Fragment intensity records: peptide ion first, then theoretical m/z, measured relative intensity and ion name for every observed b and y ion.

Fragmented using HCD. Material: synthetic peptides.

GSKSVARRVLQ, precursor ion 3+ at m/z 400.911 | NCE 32
productMz=145.061 | i=40 | id=b2+,
productMz=147.076 | i=90 | id=y1+,
productMz=260.160 | i=30 | id=y2+,
productMz=371.738 | i=20 | id=y6++,
productMz=421.272 | i=90 | id=y7++,
productMz=464.788 | i=999 | id=y8++,
productMz=527.828 | i=10 | id=b10++,
productMz=528.835 | i=420 | id=y9++,
productMz=572.352 | i=60 | id=y10++

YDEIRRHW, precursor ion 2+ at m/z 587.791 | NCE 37
productMz=205.097 | i=203 | id=y1+,
productMz=279.098 | i=333 | id=b2+,
productMz=327.683 | i=29 | id=y4++,
productMz=342.156 | i=333 | id=y2+,
productMz=384.225 | i=420 | id=y5++,
productMz=408.140 | i=174 | id=b3+,
productMz=417.217 | i=290 | id=b6++,
productMz=448.746 | i=999 | id=y6++,
productMz=485.746 | i=319 | id=b7++,
productMz=498.257 | i=174 | id=y3+,
productMz=506.260 | i=58 | id=y7++,
productMz=677.325 | i=101 | id=b5+,
productMz=833.426 | i=275 | id=b6+,
productMz=970.485 | i=58 | id=b7+

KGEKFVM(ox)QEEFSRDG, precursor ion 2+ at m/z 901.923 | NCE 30
productMz=315.166 | i=433 | id=b3+,
productMz=347.167 | i=133 | id=y3+,
productMz=434.199 | i=200 | id=y4+,
productMz=443.261 | i=999 | id=b4+,
productMz=581.268 | i=466 | id=y5+,
productMz=590.330 | i=366 | id=b5+,
productMz=689.398 | i=599 | id=b6+,
productMz=710.310 | i=533 | id=y6+,
productMz=744.843 | i=300 | id=y12++,
productMz=806.893 | i=133 | id=b13++,
productMz=809.364 | i=433 | id=y13++,
productMz=837.875 | i=932 | id=y14++,
productMz=839.353 | i=400 | id=y7+,
productMz=864.406 | i=666 | id=b14++,
productMz=967.412 | i=433 | id=y8+,
productMz=1114.447 | i=500 | id=y9+,
productMz=1213.515 | i=466 | id=y10+,
productMz=1360.584 | i=400 | id=y11+

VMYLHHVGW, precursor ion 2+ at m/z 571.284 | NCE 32
productMz=205.097 | i=480 | id=y1+,
productMz=231.116 | i=789 | id=b2+,
productMz=262.119 | i=470 | id=y2+,
productMz=318.156 | i=30 | id=y5++,
productMz=361.187 | i=50 | id=y3+,
productMz=374.698 | i=90 | id=y6++,
productMz=391.194 | i=90 | id=b6++,
productMz=394.180 | i=260 | id=b3+,
productMz=456.230 | i=440 | id=y7++,
productMz=469.239 | i=40 | id=b8++,
productMz=498.246 | i=929 | id=y4+,
productMz=507.264 | i=50 | id=b4+,
productMz=521.750 | i=480 | id=y8++,
productMz=635.305 | i=859 | id=y5+,
productMz=644.323 | i=160 | id=b5+,
productMz=748.389 | i=539 | id=y6+,
productMz=781.381 | i=649 | id=b6+,
productMz=880.450 | i=110 | id=b7+,
productMz=911.452 | i=999 | id=y7+,
productMz=937.471 | i=110 | id=b8+,
productMz=1042.493 | i=330 | id=y8+

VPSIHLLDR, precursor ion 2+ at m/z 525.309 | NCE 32
productMz=175.119 | i=90 | id=y1+,
productMz=197.128 | i=60 | id=b2+,
productMz=284.160 | i=40 | id=b3+,
productMz=290.146 | i=20 | id=y2+,
productMz=327.190 | i=110 | id=y5++,
productMz=383.732 | i=50 | id=y6++,
productMz=397.245 | i=20 | id=b4+,
productMz=403.230 | i=60 | id=y3+,
productMz=427.248 | i=100 | id=y7++,
productMz=475.775 | i=999 | id=y8++,
productMz=516.314 | i=180 | id=y4+,
productMz=534.303 | i=10 | id=b5+,
productMz=653.373 | i=260 | id=y5+,
productMz=766.457 | i=70 | id=y6+,
productMz=853.489 | i=260 | id=y7+,
productMz=950.542 | i=100 | id=y8+

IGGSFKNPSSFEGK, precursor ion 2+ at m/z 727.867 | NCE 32
productMz=147.113 | i=133 | id=y1+,
productMz=171.113 | i=111 | id=b2+,
productMz=204.134 | i=710 | id=y2+,
productMz=228.134 | i=89 | id=b3+,
productMz=315.166 | i=289 | id=b4+,
productMz=333.177 | i=222 | id=y3+,
productMz=462.235 | i=89 | id=b5+,
productMz=480.245 | i=178 | id=y4+,
productMz=497.254 | i=44 | id=y9++,
productMz=567.277 | i=155 | id=y5+,
productMz=570.788 | i=44 | id=y10++,
productMz=590.330 | i=133 | id=b6+,
productMz=614.304 | i=67 | id=y11++,
productMz=642.815 | i=155 | id=y12++,
productMz=654.309 | i=111 | id=y6+,
productMz=671.325 | i=621 | id=y13++,
productMz=704.373 | i=311 | id=b7+,
productMz=751.362 | i=999 | id=y7+,
productMz=865.405 | i=599 | id=y8+,
productMz=888.457 | i=44 | id=b9+,
productMz=975.489 | i=111 | id=b10+,
productMz=993.500 | i=289 | id=y9+,
productMz=1122.558 | i=89 | id=b11+,
productMz=1140.568 | i=111 | id=y10+,
productMz=1227.600 | i=22 | id=y11+,
productMz=1251.600 | i=111 | id=b12+,
productMz=1284.622 | i=44 | id=y12+,
productMz=1341.643 | i=67 | id=y13+

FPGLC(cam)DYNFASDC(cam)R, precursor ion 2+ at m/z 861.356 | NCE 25
productMz=175.119 | i=30 | id=y1+,
productMz=245.128 | i=90 | id=b2+,
productMz=302.150 | i=130 | id=b3+,
productMz=335.150 | i=519 | id=y2+,
productMz=415.234 | i=140 | id=b4+,
productMz=450.177 | i=40 | id=y3+,
productMz=537.209 | i=120 | id=y4+,
productMz=575.265 | i=60 | id=b5+,
productMz=608.246 | i=130 | id=y5+,
productMz=654.243 | i=20 | id=y10++,
productMz=690.292 | i=100 | id=b6+,
productMz=710.785 | i=10 | id=y11++,
productMz=739.295 | i=30 | id=y12++,
productMz=755.314 | i=110 | id=y6+,
productMz=787.822 | i=999 | id=y13++,
productMz=853.355 | i=100 | id=b7+,
productMz=869.357 | i=140 | id=y7+,
productMz=967.398 | i=40 | id=b8+,
productMz=1032.420 | i=160 | id=y8+,
productMz=1114.466 | i=30 | id=b9+,
productMz=1147.447 | i=140 | id=y9+,
productMz=1185.503 | i=20 | id=b10+,
productMz=1307.478 | i=270 | id=y10+,
productMz=1387.562 | i=120 | id=b12+,
productMz=1420.562 | i=40 | id=y11+,
productMz=1477.583 | i=150 | id=y12+

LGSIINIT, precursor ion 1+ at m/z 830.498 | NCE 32
productMz=171.113 | i=70 | id=b2+,
productMz=233.150 | i=130 | id=y2+,
productMz=258.145 | i=719 | id=b3+,
productMz=347.193 | i=70 | id=y3+,
productMz=371.229 | i=999 | id=b4+,
productMz=460.277 | i=90 | id=y4+,
productMz=484.313 | i=270 | id=b5+,
productMz=598.356 | i=490 | id=b6+,
productMz=711.440 | i=440 | id=b7+

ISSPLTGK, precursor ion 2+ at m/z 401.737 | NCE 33
productMz=147.113 | i=559 | id=y1+,
productMz=201.123 | i=250 | id=b2+,
productMz=204.134 | i=230 | id=y2+,
productMz=258.163 | i=190 | id=y5++,
productMz=301.679 | i=20 | id=y6++,
productMz=305.182 | i=999 | id=y3+,
productMz=385.208 | i=60 | id=b4+,
productMz=418.266 | i=190 | id=y4+,
productMz=515.319 | i=969 | id=y5+,
productMz=602.351 | i=490 | id=y6+,
productMz=656.361 | i=20 | id=b7+,
productMz=689.383 | i=909 | id=y7+

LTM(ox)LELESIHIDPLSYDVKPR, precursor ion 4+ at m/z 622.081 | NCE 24
productMz=215.139 | i=387 | id=b2+,
productMz=250.171 | i=129 | id=y4++,
productMz=272.172 | i=64 | id=y2+,
productMz=362.174 | i=161 | id=b3+,
productMz=389.216 | i=64 | id=y6++,
productMz=400.267 | i=64 | id=y3+,
productMz=432.732 | i=32 | id=y7++,
productMz=475.258 | i=64 | id=b4+,
productMz=480.593 | i=97 | id=y12+++,
productMz=499.335 | i=64 | id=y4+,
productMz=537.801 | i=226 | id=y9++,
productMz=547.298 | i=97 | id=y14+++,
productMz=590.312 | i=97 | id=y15+++,
productMz=592.305 | i=32 | id=b10++,
productMz=595.314 | i=97 | id=y10++,
productMz=604.301 | i=64 | id=b5+,
productMz=614.362 | i=64 | id=y5+,
productMz=628.007 | i=322 | id=y16+++,
productMz=651.856 | i=97 | id=y11++,
productMz=671.021 | i=483 | id=y17+++,
productMz=706.361 | i=64 | id=b12++,
productMz=708.716 | i=709 | id=y18+++,
productMz=720.386 | i=129 | id=y12++,
productMz=757.728 | i=999 | id=y19+++,
productMz=777.425 | i=64 | id=y6+,
productMz=791.410 | i=290 | id=y20+++,
productMz=820.444 | i=97 | id=y14++,
productMz=846.428 | i=32 | id=b7+,
productMz=864.457 | i=64 | id=y7+,
productMz=884.965 | i=64 | id=y15++,
productMz=941.507 | i=97 | id=y16++,
productMz=1006.028 | i=129 | id=y17++,
productMz=1062.570 | i=32 | id=y18++,
productMz=1074.594 | i=32 | id=y9+

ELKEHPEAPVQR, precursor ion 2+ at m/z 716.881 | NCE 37
productMz=175.119 | i=100 | id=y1+,
productMz=243.134 | i=20 | id=b2+,
productMz=303.178 | i=10 | id=y2+,
productMz=371.229 | i=20 | id=b3+,
productMz=398.719 | i=50 | id=y7++,
productMz=467.249 | i=80 | id=y8++,
productMz=499.299 | i=110 | id=y4+,
productMz=500.271 | i=90 | id=b4+,
productMz=531.770 | i=20 | id=y9++,
productMz=570.336 | i=260 | id=y5+,
productMz=595.817 | i=40 | id=y10++,
productMz=637.330 | i=70 | id=b5+,
productMz=652.359 | i=20 | id=y11++,
productMz=699.378 | i=90 | id=y6+,
productMz=796.431 | i=999 | id=y7+,
productMz=933.490 | i=220 | id=y8+,
productMz=1062.533 | i=120 | id=y9+,
productMz=1190.628 | i=20 | id=y10+

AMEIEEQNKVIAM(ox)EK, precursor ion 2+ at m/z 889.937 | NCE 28
productMz=147.113 | i=121 | id=y1+,
productMz=203.085 | i=424 | id=b2+,
productMz=276.155 | i=242 | id=y2+,
productMz=332.127 | i=999 | id=b3+,
productMz=423.191 | i=424 | id=y3+,
productMz=445.212 | i=333 | id=b4+,
productMz=494.228 | i=908 | id=y4+,
productMz=574.254 | i=272 | id=b5+,
productMz=603.313 | i=121 | id=y10++,
productMz=607.312 | i=575 | id=y5+,
productMz=667.835 | i=303 | id=y11++,
productMz=703.297 | i=91 | id=b6+,
productMz=706.380 | i=272 | id=y6+,
productMz=724.377 | i=726 | id=y12++,
productMz=788.898 | i=636 | id=y13++,
productMz=834.475 | i=91 | id=y7+,
productMz=854.418 | i=121 | id=y14++,
productMz=948.518 | i=242 | id=y8+,
productMz=1073.493 | i=91 | id=b9+,
productMz=1076.577 | i=242 | id=y9+,
productMz=1172.562 | i=454 | id=b10+,
productMz=1205.620 | i=424 | id=y10+,
productMz=1285.646 | i=484 | id=b11+,
productMz=1334.662 | i=454 | id=y11+,
productMz=1356.683 | i=91 | id=b12+